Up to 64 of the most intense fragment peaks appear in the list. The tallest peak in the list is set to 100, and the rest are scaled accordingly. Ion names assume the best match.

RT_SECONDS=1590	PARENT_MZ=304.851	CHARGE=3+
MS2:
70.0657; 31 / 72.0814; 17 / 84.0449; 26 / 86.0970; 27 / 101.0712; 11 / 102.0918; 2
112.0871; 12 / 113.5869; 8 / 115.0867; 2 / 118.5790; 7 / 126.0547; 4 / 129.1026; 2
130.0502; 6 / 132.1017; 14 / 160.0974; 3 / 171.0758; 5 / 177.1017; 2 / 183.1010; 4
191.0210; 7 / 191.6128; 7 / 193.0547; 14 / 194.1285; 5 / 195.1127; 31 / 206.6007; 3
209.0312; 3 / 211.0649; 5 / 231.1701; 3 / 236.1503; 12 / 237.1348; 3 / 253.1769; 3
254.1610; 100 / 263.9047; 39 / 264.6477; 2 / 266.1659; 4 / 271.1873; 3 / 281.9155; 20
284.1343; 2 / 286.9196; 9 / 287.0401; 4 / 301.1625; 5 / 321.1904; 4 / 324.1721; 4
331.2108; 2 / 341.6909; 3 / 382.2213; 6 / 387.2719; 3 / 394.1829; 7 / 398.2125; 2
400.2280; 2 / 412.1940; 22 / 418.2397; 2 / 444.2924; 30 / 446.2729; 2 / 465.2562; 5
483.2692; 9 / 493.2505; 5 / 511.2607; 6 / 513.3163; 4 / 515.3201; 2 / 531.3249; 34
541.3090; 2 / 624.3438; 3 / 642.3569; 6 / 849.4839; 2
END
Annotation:
132.1017: y_1 +L
231.1701: y_2 +V
387.2719: y_3 +R
444.2924: y_4 +G
531.3249: y_5 +S
266.1659: y_5^2
254.1610: b_2 +RP
382.2213: b_3 +Q
191.6128: b_3^2
341.6909: b_6^2 +SGR
513.3163: y_5-18
642.3569: y_6-17
321.1904: y_6-18^2
236.1503: b_2-18
237.1348: b_2-17
118.5790: b_2-18^2
183.1010: b_3-17^2
301.1625: SGR internal
400.2280: SGRV internal
70.0657: immonium P
72.0814: immonium V
84.0449: immonium Q-17
86.0970: immonium L/I
101.0712: immonium Q
112.0871: immonium R-17
Likeliest peptide: RPQSGRVL
Match confidence: very high, 99%
Elemental formula: C38H69N15O11 | Theoretical neutral mass: 911.5301 Da | Cleavages seen: 6 of 7 | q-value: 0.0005 | Protein match: 5-hydroxymethyl-dUMP N-hydrolase (DNPH1, O43598) | Position in protein: 120-127 | Observed mass: 911.531 Da | Stretches of unproven order: R1-P2

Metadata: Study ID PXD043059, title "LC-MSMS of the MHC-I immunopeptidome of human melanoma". The sample originates from Homo sapiens. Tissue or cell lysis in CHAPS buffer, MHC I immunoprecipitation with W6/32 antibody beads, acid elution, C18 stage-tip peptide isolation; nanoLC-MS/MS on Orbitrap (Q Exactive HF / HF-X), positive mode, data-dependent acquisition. The sample: extract: MHC class I immunoprecipitated peptides. The spectra come from peptides that were not subjected to protease digestion.